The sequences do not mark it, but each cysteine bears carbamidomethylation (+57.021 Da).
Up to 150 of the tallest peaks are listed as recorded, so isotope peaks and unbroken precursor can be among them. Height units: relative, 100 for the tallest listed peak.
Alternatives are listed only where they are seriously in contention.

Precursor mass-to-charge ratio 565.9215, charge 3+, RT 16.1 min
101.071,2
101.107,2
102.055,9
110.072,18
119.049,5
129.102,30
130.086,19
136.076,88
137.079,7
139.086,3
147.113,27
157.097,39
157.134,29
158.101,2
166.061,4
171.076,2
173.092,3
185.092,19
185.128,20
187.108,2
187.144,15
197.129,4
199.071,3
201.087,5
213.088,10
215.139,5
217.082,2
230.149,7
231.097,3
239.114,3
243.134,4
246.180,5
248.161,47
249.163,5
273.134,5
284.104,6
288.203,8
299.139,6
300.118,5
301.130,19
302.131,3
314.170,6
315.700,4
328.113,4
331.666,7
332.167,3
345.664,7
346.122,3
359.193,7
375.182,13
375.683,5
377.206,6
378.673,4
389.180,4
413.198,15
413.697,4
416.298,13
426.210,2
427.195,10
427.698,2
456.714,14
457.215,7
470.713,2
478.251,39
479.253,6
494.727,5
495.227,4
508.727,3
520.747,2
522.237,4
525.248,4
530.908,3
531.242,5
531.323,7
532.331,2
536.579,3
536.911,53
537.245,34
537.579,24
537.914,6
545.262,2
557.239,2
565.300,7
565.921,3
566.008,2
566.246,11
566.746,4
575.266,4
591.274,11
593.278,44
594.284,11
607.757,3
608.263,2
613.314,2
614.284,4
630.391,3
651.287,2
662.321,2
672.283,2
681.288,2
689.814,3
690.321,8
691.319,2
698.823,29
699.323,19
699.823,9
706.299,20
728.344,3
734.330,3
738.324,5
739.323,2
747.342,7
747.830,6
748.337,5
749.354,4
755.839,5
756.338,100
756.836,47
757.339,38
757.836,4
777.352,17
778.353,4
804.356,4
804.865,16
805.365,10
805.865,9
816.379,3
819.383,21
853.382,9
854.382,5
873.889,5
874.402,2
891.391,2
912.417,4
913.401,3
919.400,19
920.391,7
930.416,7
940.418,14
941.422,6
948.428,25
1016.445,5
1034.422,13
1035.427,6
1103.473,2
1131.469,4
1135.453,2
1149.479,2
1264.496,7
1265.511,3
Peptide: SPDGRTYYYN[+0.9840]TETK, almost certain, 99%
Theoretical neutral mass: 1694.7424 Da | Mass error: +0.2 ppm | Intensity explained: 61% | Bond coverage: 11 of 13 | Precursor neutral mass: 1694.743 Da
Peak identities: 756.338 y6, 136.076 imm. Y, 536.911 y13(3+), 248.161 y2, 593.278 y5, 157.097 a2, 478.251 y4, 757.339 y6+i, 537.245 y13(3+)+i, 129.102 y1-H2O, 698.823 y11(2+), 147.113 y1, 537.579 y13(3+)+2i, 919.400 y7, 185.092 b2, 699.323 y11(2+)+i, 130.086 y1-NH3, 777.352 b7, 804.865 y13(2+), 940.418 b8, 594.284 y5+i, 805.365 y13(2+)+i, 213.088 int(PD), 102.055 imm. E, 699.823 y11(2+)+2i, 805.865 y13(2+)+2i, 690.321 int(PDGRTY), 137.079 imm. Y+i, 747.342 y12-H2O(2+), 359.193 y3-H2O, 230.149 y2-H2O, 537.914 y13(3+)+3i, 299.139 b6-NH3(2+), 479.253 y4+i, 747.830 y12-NH3(2+), 377.206 y3, 941.422 b8+i, 748.337 y12-NH3(2+)+i, 738.324 y6-H2O, 249.163 y2+i, 300.118 b3, 912.417 a8, 778.353 b7+i, 614.284 b6, 328.113 int(N[+0.9840]TE-H2O), 575.266 y5-H2O, 378.673 y6(2+), 749.354 a7, 389.180 b7(2+), 346.122 int(N[+0.9840]TE), 231.097 int(TE), 689.814 y11-H2O(2+), 199.071 int(N[+0.9840]T-H2O), 565.921 precursor(3+), 217.082 int(N[+0.9840]T), 1103.473 b9, 691.319 int(PDGRTY)+i, 470.713 b8(2+), 739.323 y6-H2O+i, 158.101 a2+i, 101.107 imm. K, 426.210 int(PDGR)

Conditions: Species sampled: Homo sapiens. Conditions of this sample: method: Q Exactive, LC-MS/MS. The sample was digested using trypsin. The experiment used HCD for fragmentation.